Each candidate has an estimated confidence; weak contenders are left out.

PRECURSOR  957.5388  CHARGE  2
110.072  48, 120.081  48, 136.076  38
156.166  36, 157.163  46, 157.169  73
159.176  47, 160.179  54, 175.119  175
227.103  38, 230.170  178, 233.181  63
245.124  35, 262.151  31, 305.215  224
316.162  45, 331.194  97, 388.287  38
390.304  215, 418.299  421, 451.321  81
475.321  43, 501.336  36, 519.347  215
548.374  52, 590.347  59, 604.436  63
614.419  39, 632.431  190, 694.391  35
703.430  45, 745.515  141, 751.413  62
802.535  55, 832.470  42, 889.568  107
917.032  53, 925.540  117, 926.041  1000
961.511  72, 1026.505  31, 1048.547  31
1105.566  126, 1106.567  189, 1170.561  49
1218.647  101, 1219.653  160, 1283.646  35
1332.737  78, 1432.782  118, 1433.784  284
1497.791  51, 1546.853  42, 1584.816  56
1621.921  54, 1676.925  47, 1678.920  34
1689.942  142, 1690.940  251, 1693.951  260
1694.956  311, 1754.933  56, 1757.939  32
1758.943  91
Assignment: (tmtpro)-ITILGSPSM(ox)GVYLSR (confident)
Monoisotopic mass: 1913.0617 Da; Error: +0.7 ppm; Explained intensity: 37%; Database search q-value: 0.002; Source protein: Protein TASOR (TASOR, Q9UK61); Taxon: Homo sapiens; Precursor neutral mass: 1913.063 Da; Order not shown by the fragments: P7-M9, G10-L13
Peak annotations: 175.119: y1, 262.151: y2, 694.391: y6, 418.299: b1, 519.347: b2, 632.431: b3, 745.515: b4, 802.535: b5, 889.568: b6, 245.124: y2-NH3, 961.511: y9-CH4SO, 1048.547: y10-CH4SO, 1105.566: y11-CH4SO, 1218.647: y12-CH4SO, 1432.782: y14-CH4SO, 501.336: b2-H2O, 614.419: b3-H2O, 390.304: a1, 604.436: a3, 925.540: precursor-CH4SO(2+), 136.076: immonium Y, 305.215: cleaved tag

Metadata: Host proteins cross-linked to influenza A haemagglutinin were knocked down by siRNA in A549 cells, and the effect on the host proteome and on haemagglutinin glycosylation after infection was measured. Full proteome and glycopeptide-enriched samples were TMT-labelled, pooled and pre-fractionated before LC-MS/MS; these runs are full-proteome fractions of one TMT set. Conditions of this sample: organism: Homo sapiens; influenza A virus; strain: A549; material: cells; fraction: F14. The protein sample was treated with trypsin for digestion. These are HCD spectra.